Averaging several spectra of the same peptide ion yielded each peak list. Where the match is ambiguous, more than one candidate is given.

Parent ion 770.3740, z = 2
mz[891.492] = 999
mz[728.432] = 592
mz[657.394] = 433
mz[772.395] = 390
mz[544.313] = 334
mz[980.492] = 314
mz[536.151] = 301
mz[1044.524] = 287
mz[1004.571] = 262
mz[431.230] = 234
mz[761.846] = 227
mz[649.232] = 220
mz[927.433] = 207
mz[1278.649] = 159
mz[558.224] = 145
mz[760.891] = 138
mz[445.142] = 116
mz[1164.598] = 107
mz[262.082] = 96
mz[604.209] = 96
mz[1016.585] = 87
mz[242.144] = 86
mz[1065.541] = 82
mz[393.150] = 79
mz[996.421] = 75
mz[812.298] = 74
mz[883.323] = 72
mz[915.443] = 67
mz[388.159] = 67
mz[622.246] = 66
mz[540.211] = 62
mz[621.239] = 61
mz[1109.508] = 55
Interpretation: TC(cam)NC(cam)IYALLQQR [firm]
Modified residues: carbamidomethylation on C2 and carbamidomethylation on C4
Molecular formula: C64H106N20O20S2
Intensity explained: 68%
Bonds covered: 8 of 11
Stretches of unproven order: T1-C2, Q10-R12
What each peak is:
| m/z | ion |
|---|---|
| 242.144 | int(LQ) |
| 262.082 | b2+ |
| 388.159 | int(NC(cam)I) |
| 431.230 | y3+ |
| 536.151 | b4+ |
| 544.313 | y4+ |
| 621.239 | a5+ |
| 649.232 | b5+ |
| 657.394 | y5+ |
| 728.432 | y6+ |
| 761.846 | prec-NH3++ |
| 812.298 | b6+ |
| 883.323 | b7+ |
| 891.492 | y7+ |
| 996.421 | b8+ |
| 1004.571 | y8+ |
| 1109.508 | b9+ |
| 1164.598 | y9+ |
| 1278.649 | y10+ |

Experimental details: The sample was sourced from Zea mays. The data were collected using CID fragmentation.